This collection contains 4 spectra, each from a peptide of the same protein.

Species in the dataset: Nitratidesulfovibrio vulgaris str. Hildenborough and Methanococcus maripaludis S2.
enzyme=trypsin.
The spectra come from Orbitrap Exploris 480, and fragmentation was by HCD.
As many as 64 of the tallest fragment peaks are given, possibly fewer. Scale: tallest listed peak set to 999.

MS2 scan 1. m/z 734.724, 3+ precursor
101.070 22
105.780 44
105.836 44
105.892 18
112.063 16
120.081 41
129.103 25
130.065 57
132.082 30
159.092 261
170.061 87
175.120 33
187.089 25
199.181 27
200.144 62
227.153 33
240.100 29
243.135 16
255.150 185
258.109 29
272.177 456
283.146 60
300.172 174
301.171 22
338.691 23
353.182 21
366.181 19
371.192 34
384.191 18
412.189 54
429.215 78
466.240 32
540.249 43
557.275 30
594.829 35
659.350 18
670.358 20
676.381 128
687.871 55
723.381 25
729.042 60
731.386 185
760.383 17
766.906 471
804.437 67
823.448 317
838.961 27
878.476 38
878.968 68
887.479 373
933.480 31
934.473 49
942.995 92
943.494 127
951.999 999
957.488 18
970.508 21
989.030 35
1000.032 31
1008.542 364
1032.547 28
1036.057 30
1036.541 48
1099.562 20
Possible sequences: {"WLEQLASWRVEQPLGFSR": 0.99}
Labelled peaks: 175.120 y1 +R; 466.240 y4 +GFS; 676.381 y6 +PL; 338.691 y6^2; 804.437 y7 +Q; 933.480 y8 +E; 1032.547 y9 +V; 594.829 y10^2 +R; 687.871 y11^2 +W; 731.386 y12^2 +S; 766.906 y13^2 +A; 823.448 y14^2 +L; 887.479 y15^2 +Q; 951.999 y16^2 +E; 1008.542 y17^2 +L; 300.172 b2 +WL; 429.215 b3 +E; 557.275 b4 +Q; 670.358 b5 +L; 659.350 y6-NH3; 878.476 y15-H2O^2; 878.968 y15-NH3^2; 942.995 y16-H2O^2; 943.494 y16-NH3^2; 1000.032 y17-NH3^2; 540.249 b4-NH3; 723.381 b6-H2O; 272.177 a2; 729.042 precursor-NH3^3; 240.100 int(EQ-H2O); 243.135 int(LE); 258.109 int(EQ); 353.182 int(LEQ-H2O); 371.192 int(LEQ); 101.070 imm Q; 120.081 imm F; 159.092 imm W

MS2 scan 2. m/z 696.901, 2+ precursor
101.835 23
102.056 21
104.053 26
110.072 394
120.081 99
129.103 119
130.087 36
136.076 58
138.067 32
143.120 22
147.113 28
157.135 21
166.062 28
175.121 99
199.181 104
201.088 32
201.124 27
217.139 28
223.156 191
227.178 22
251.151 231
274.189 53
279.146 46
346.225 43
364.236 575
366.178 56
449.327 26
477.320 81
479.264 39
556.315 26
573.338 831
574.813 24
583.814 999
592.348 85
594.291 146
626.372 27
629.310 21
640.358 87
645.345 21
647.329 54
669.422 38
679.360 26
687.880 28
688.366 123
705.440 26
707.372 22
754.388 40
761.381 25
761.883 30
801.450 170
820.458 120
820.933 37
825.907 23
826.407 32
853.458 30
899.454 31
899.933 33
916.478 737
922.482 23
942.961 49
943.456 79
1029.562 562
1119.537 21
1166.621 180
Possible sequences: {"IIHIDIDPTSIR": 0.99}
Labelled peaks: 175.121 y1 +R; 573.338 y5; 688.366 y6 +D; 801.450 y7 +I; 916.478 y8 +D; 1029.562 y9 +I; 1166.621 y10 +H; 583.814 y10^2; 640.358 y11^2 +I; 227.178 b2 +II; 364.236 b3 +H; 477.320 b4 +I; 592.348 b5 +D; 705.440 b6 +I; 820.458 b7 +D; 556.315 y5-NH3; 899.454 y8-NH3; 574.813 y10-H2O^2; 346.225 b3-H2O; 199.181 a2; 449.327 a4; 201.124 int(SI); 223.156 int(IH-CO); 251.151 int(IH); 366.178 int(HID); 479.264 int(IHID); 110.072 imm H

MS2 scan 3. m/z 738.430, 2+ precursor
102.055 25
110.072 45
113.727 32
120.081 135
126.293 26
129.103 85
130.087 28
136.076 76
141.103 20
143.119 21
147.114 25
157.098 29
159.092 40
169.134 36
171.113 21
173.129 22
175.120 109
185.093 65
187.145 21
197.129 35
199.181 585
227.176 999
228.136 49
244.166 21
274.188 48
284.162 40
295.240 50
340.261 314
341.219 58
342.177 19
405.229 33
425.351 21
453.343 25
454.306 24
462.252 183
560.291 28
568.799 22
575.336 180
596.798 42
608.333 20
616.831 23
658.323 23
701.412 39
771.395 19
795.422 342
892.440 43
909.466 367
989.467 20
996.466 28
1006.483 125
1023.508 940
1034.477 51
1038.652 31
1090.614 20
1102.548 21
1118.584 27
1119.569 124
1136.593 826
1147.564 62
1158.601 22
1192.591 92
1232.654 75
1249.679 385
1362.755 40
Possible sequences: {"ILILNNGYLGMVR": 0.99}
Labelled peaks: 175.120 y1 +R; 274.188 y2 +V; 405.229 y3 +M; 462.252 y4 +G; 575.336 y5 +L; 795.422 y7 +GY; 909.466 y8 +N; 1023.508 y9 +N; 1136.593 y10 +L; 568.799 y10^2; 1249.679 y11 +I; 1362.755 y12 +L; 227.176 b2 +IL; 340.261 b3 +I; 453.343 b4 +L; 892.440 y8-NH3; 1006.483 y9-NH3; 1119.569 y10-NH3; 560.291 y10-NH3^2; 1232.654 y11-NH3; 616.831 y11-NH3^2; 199.181 a2; 425.351 a4; 143.119 int(LG-CO); 171.113 int(LG); 228.136 int(LN); 341.219 int(ILN); 342.177 int(LNN); 454.306 int(LILN); 136.076 imm Y

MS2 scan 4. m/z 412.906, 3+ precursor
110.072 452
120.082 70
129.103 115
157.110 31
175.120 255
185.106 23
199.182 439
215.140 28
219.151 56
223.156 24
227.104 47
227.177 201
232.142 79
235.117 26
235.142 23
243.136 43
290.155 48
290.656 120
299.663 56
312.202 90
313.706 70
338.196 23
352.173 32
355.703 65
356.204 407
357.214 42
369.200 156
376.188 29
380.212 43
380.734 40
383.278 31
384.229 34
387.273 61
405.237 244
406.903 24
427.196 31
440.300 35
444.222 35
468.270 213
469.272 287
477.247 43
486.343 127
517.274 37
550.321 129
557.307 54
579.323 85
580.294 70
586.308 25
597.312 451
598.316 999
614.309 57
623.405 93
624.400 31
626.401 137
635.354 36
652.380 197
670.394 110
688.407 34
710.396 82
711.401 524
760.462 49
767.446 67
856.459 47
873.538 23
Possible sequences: {"HPELHHVLVR": 0.99}
Labelled peaks: 175.120 y1 +R; 387.273 y3 +LV; 486.343 y4 +V; 623.405 y5 +H; 312.202 y5^2; 760.462 y6 +H; 380.734 y6^2; 873.538 y7 +L; 550.321 y9^2 +PE; 235.117 b2 +HP; 477.247 b4 +EL; 614.309 b5 +H; 376.188 b6^2 +H; 157.110 y1-H2O; 586.308 a5; 406.903 precursor-H2O^3; 110.072 imm H
Apparently also in the isolation window: ILEVHGR [z=2] - 227.177 b2; 232.142 y2; 369.200 y3; 468.270 y4; 597.312 y5; 710.396 y6

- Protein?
  Acetolactate synthase (ilvB-2, Q3V892, Nitratidesulfovibrio vulgaris).

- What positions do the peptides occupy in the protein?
  HPELHHVLVR (39-48), IIHIDIDPTSIR (297-308), WLEQLASWRVEQPLGFSR (348-365), ILILNNGYLGMVR (467-479).

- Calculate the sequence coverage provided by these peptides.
  Coverage 9% (53/563 residues).